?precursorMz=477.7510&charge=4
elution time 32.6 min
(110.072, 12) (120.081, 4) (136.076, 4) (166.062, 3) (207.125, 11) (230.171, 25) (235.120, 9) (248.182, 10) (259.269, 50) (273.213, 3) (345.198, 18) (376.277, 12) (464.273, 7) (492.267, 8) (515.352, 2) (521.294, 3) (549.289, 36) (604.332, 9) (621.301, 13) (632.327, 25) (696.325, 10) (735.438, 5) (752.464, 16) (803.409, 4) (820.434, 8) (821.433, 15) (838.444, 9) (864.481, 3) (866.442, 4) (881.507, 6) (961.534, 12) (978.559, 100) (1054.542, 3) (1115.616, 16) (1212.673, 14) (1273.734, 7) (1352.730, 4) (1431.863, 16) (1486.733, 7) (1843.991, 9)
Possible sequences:
- [+229.1629]-N[+0.9840]FGM[+15.9949]PHPEGYRK[+229.1629] | 0.99
Formula: C80[13C]8H132N20[15N]2O23S | Monoisotopic mass: 1906.9765 Da | Intensity explained: 69% | Bond coverage: 9 of 11 | Protein: Acetyl-coenzyme A carboxylase carboxyl transferase subunit alpha (accA, O34847) | Position in protein: 127-138 | Organism: Bacillus subtilis | Observed mass: 1906.975 Da | Stretches of unproven order: G9-R11
Labelled peaks: 978.56 y6 | 549.29 b3 | 230.17 tag ion | 632.33 b4-CH4SO | 345.20 b1 | 1115.62 y7 | 752.46 y4 | 1212.67 y8 | 961.53 y6-NH3 | 376.28 y1 | 110.07 imm. H | 207.13 internal PH-CO | 696.33 b4 | 235.12 internal PH | 492.27 b2 | 464.27 a2 | 881.51 y5 | 735.44 y4-NH3 | 866.44 b6-CH4SO | 136.08 imm. Y | 1352.73 y10-CH4SO | 120.08 imm. F | 864.48 y5-NH3 | 521.29 a3 | 515.35 y2-NH3

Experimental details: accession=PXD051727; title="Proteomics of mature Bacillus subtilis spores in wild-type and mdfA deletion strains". Sampled organism(s): Bacillus subtilis PY79. Experimental condition: strain: PY79; material: mature spores; extract: high pH reversed-phase peptide fraction; fraction: 4. Enzymatic digestion was performed using trypsin. Data acquired on Orbitrap Fusion.